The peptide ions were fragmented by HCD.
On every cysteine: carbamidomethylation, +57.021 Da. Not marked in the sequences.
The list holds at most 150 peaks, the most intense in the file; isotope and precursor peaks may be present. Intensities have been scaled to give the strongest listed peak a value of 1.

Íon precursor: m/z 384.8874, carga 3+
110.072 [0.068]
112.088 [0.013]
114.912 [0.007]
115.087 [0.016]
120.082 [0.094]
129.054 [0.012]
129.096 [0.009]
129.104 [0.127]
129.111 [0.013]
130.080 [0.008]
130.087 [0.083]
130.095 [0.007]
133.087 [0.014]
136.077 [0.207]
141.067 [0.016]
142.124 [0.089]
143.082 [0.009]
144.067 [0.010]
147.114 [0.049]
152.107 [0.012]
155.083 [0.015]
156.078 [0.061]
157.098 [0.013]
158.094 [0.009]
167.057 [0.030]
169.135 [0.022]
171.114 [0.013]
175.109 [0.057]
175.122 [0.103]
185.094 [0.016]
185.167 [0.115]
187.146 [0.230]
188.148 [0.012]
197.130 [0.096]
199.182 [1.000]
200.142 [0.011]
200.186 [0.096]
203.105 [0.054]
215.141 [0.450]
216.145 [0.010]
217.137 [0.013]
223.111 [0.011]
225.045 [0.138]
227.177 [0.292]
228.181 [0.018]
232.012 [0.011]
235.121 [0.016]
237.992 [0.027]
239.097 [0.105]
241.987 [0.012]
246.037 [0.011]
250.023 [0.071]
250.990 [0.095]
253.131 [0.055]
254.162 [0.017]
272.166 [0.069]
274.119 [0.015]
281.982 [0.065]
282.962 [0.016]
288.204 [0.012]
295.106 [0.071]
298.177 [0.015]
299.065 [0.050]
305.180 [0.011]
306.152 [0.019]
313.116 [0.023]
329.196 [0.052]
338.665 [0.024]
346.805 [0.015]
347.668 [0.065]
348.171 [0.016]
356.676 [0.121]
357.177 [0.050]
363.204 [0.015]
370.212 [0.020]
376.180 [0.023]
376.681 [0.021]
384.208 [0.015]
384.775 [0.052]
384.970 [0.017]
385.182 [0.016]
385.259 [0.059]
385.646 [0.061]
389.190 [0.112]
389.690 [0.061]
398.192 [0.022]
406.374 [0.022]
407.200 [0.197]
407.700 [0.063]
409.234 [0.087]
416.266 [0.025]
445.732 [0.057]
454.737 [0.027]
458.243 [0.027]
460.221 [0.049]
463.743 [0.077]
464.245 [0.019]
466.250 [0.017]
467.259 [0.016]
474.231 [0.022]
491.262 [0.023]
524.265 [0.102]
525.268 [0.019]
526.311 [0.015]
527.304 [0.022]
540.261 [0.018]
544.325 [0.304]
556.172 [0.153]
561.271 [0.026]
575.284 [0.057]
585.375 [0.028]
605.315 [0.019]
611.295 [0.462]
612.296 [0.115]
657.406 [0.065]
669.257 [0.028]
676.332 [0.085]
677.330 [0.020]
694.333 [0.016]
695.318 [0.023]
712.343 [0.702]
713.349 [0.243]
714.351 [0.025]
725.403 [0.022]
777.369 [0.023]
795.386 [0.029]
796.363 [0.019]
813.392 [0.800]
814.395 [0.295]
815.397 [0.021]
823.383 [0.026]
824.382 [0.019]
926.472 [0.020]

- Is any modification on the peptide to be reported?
  Nope.

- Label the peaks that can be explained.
  110.07 Imm-H | 112.09 Imm-R-NH3 | 156.08 y1+ | 175.11 int. TT-CO | 185.09 int. TT-H2O | 187.15 int. IT-CO | 188.15 int. IT-CO isotope | 197.13 int. IT-H2O | 199.18 a2+ | 200.19 a2+ isotope | 203.11 int. TT | 215.14 int. IT | 216.15 int. IT isotope | 227.18 b2+ | 228.18 b2+ isotope | 235.12 y2-H2O+ | 253.13 y2+ | 254.16 int. RP | 306.15 y5++ | 347.67 y6-H2O++ | 348.17 y6-H2O++ isotope | 356.68 y6++ | 357.18 y6++ isotope | 398.19 y7-H2O++ | 407.20 y7++ | 407.70 y7++ isotope | 409.23 y3+ | 454.74 y8-H2O++ | 460.22 int. TSDR | 463.74 y8++ | 464.25 y8++ isotope | 524.27 y4+ | 525.27 y4+ isotope | 611.30 y5+ | 612.30 y5+ isotope | 694.33 y6-H2O+ | 695.32 y6-NH3+ | 712.34 y6+ | 713.35 y6+ isotope | 714.35 y6+ 2nd isotope | 795.39 y7-H2O+ | 796.36 y7-NH3+ | 813.39 y7+ | 814.40 y7+ isotope | 815.40 y7+ 2nd isotope | 926.47 y8+

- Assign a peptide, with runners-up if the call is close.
  ILITTSDRPH
Probability correct: 99%

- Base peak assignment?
  m/z 199.182 is due to a2+, that is, the first 2 residues (IL), charge 1+, minus CO.

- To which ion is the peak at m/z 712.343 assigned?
  You are looking at y6+ at m/z 712.343, which corresponds to the last 6 residues (TSDRPH), charge 1+.